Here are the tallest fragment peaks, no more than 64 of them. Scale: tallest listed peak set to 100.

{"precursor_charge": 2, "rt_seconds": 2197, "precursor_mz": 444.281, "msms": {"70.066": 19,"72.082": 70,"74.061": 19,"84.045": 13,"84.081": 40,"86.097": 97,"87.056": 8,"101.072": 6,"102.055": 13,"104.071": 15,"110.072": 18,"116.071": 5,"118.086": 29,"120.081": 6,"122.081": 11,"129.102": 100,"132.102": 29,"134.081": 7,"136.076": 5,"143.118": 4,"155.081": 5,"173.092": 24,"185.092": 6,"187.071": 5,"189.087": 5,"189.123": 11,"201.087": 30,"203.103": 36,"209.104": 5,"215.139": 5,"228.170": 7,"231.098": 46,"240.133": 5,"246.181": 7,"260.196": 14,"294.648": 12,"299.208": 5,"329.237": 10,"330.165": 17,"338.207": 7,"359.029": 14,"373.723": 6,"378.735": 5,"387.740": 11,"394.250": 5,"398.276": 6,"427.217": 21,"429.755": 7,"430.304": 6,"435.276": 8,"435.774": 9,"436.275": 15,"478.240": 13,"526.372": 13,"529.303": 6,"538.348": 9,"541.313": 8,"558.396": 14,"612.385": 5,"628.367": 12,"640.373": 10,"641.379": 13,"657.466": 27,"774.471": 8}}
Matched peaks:
  72.082 immonium V
  74.061 a1
  84.045 immonium E-H2O
  84.081 immonium K-NH3
  86.097 immonium L/I
  102.055 immonium E
  132.102 y1
  203.103 a2
  228.170 int(VK)
  231.098 b2
  260.196 y2
  299.208 int(VKA)
  329.237 y6++
  330.165 b3
  378.735 b7++
  398.276 int(VKAV)
  430.304 y4
  435.276 precursor-H2O++
  435.774 precursor-NH3++
  529.303 b5
  558.396 y5
  628.367 b6
  657.466 y6
First choice: TEVKAVKL
Estimated probability: 0.99
Modified residues: none
Matched intensity: 50%
Cleavages seen: 6 of 7
Protein: WD repeat domain phosphoinositide-interacting protein 3 (WDR45B, Q5MNZ6)
Protein positions: 100-107
Taxon: Homo sapiens
Neutral mass: 886.547 Da

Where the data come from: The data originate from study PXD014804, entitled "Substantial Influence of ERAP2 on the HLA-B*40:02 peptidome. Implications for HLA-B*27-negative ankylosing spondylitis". Species of origin: Homo sapiens. Recorded for this sample: strain: HMy2.C1R transfected with HLA-B*40:02; material: B lymphoblastoid cells; extract: HLA class I-bound peptides (W6/32 immunoaffinity, acid elution). The spectra come from peptides that were not subjected to protease digestion. MS/MS on Q Exactive, fragmentation by HCD.